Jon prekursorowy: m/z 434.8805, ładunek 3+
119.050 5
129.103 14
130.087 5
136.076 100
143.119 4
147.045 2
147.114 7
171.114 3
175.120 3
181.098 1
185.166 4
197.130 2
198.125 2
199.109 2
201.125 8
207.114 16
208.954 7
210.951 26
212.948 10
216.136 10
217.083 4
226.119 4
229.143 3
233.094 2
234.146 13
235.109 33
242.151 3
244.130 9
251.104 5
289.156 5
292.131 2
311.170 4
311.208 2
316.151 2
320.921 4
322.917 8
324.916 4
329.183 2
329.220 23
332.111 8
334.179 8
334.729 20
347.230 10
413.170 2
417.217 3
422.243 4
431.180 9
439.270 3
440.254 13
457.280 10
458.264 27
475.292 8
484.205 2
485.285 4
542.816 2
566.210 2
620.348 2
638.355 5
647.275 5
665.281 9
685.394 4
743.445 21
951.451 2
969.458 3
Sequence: YAVTDDYQLSK 0.99
Modifications: none
Chemical formula: C58H87N13O21
Mass error: +4.4 ppm
Matched intensity: 67%
Bond coverage: 7 of 10
Protein match: MAP kinase-activated protein kinase 3 (MAPKAPK3, Q16644)
Residues: 37-47
Observed mass: 1301.620 Da
Order not fixed by the main ion series: Y1-A2, T4-D6
Interpreted peaks: 136.076 (imm(Y)), 235.109 (b_2), 458.264 (y_4-NH3), 329.220 (y_3-H2O), 207.114 (a_2), 129.103 (y_1-H2O), 234.146 (y_2), 347.230 (y_3), 457.280 (y_4-H2O), 216.136 (y_2-H2O), 431.180 (int VTDD), 665.281 (b_6), 334.179 (b_3), 475.292 (y_4), 332.111 (int TDD), 201.125 (int VT), 147.114 (y_1), 647.275 (b_6-H2O), 130.087 (y_1-NH3), 638.355 (y_5), 311.170 (y_5-NH3++), 217.083 (int TD), 143.119 (int AV-CO), 229.143 (y_4-H2O++), 242.151 (int QL), 171.114 (int AV), 417.217 (b_4-H2O), 969.458 (y_8), 620.348 (y_5-H2O), 316.151 (int VTD), 292.131 (int YQ), 329.183 (int QLS), 951.451 (y_8-H2O)

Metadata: The sample under study is from Homo sapiens. Digestion enzyme: trypsin. Note that fragmentation was by HCD.